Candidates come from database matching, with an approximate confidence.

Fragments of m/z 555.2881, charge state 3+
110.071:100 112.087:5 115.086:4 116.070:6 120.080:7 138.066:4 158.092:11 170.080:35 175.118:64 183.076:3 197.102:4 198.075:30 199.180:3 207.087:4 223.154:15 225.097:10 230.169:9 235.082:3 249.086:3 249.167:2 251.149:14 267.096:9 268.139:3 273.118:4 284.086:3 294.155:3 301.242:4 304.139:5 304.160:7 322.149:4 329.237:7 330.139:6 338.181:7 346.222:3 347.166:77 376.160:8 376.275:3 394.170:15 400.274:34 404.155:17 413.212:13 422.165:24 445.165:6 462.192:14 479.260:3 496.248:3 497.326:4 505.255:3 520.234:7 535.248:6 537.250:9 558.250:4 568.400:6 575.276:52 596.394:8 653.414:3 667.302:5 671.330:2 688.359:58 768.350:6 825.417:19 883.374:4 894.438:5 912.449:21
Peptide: [+229.1629]-VAPVGQDTFSEER (prob. 99%)
Theoretical neutral mass: 1662.8416 Da
Error: +0.5 ppm
Explained intensity: 23%
Cleavages seen: 11 of 12
Source protein: Trichohyalin-plectin-homology domain-containing protein (CHLRE_02g078550v5, A0A2K3E0E3)
Precursor neutral mass: 1662.842 Da
Peak identities:
175.118	y1
400.274	b2
158.092	y1-17
230.169	cleaved tag
596.394	b4
329.237	b1
120.080	immonium F
520.234	y4
304.160	y2
568.400	a4
768.350	y6
667.302	y5
112.087	immonium R-17
301.242	a1
883.374	y7
497.326	b3
653.414	b5

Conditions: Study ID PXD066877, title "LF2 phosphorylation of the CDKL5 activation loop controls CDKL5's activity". The material is from Chlamydomonas reinhardtii. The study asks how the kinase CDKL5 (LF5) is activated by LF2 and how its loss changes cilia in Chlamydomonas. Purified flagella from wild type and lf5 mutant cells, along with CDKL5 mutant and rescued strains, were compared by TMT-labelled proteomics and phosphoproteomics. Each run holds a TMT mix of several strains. Sample details: method: TMT 6-plex, Q Exactive Plus. The protease here was trypsin. The peptide ions were fragmented by HCD.